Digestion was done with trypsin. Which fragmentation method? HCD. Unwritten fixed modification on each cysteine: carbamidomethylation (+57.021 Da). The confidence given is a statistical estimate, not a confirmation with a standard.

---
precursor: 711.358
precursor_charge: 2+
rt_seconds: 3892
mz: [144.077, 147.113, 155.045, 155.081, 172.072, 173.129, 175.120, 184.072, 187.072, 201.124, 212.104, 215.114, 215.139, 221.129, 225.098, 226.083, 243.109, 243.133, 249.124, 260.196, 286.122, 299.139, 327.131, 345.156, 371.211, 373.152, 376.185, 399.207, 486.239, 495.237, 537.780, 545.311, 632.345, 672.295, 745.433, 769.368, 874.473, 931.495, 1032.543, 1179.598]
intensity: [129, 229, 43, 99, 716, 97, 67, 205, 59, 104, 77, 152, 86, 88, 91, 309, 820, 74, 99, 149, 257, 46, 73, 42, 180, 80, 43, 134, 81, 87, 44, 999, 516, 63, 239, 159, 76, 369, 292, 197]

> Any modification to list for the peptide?
No, there is none to report.

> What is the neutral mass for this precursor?
Neutral mass: 1420.701 Da; formula: (m/z − 1.00728) × 2.

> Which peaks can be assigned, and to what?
[(144.077, "a2+"), (147.113, "y1+"), (155.045, "b2-NH3+"), (155.081, "int. PG"), (172.072, "b2+"), (173.129, "int. IS-CO"), (187.072, "int. GE"), (201.124, "int. IS"), (215.114, "a3+"), (215.139, "int. EI-CO"), (221.129, "int. FT-CO"), (225.098, "b3-H2O+"), (226.083, "b3-NH3+"), (243.109, "b3+"), (243.133, "int. EI"), (249.124, "int. FT"), (260.196, "y2+"), (286.122, "int. PGM"), (373.152, "b4-NH3+"), (399.207, "int. PGMI"), (545.311, "y5+"), (632.345, "y6+"), (745.433, "y7+"), (874.473, "y8+"), (931.495, "y9+"), (1032.543, "y10+"), (1179.598, "y11+")]

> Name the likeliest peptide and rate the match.
NGAFTGEISPGMIK
Reliability: 99%